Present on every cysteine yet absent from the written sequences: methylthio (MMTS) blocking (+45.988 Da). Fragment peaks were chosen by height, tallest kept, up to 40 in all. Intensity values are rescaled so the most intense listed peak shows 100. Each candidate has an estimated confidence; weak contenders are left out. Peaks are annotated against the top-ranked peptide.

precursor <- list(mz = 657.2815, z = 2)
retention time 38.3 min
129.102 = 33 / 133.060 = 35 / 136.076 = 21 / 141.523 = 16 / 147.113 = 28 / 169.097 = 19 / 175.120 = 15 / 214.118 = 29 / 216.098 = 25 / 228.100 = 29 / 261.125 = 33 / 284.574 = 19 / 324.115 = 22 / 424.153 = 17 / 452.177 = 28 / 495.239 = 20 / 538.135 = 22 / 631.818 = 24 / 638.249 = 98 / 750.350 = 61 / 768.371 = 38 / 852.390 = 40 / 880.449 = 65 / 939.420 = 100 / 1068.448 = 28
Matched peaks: y1 +R (175.120), y2 +C (324.115), y3 +Q (452.177), y4 +W (638.249), y6 +TL (852.390), y7 +S (939.420), y8 +E (1068.448), b3-H2O (228.100)
Call: SGTESTLWQCR (0.99)
Modified residues: only the fixed ones
Precursor error: -4.2 ppm
Intensity explained: 42%
Bonds covered: 7 of 10
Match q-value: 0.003
Protein: Scavenger receptor cysteine-rich domain-containing protein DMBT1 (DMBT1, Q9UGM3)
Residues: 1956-1966
Organism: Homo sapiens
Observed mass: 1312.548 Da
Order not fixed by the main ion series: S1-T3, T6-L7

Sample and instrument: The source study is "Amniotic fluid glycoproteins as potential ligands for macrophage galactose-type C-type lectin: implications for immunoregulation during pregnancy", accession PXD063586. The sample was taken from Homo sapiens. Recorded for this sample: material: amniotic fluid. The digest was prepared with trypsin. Instrument used: Orbitrap Exploris 480.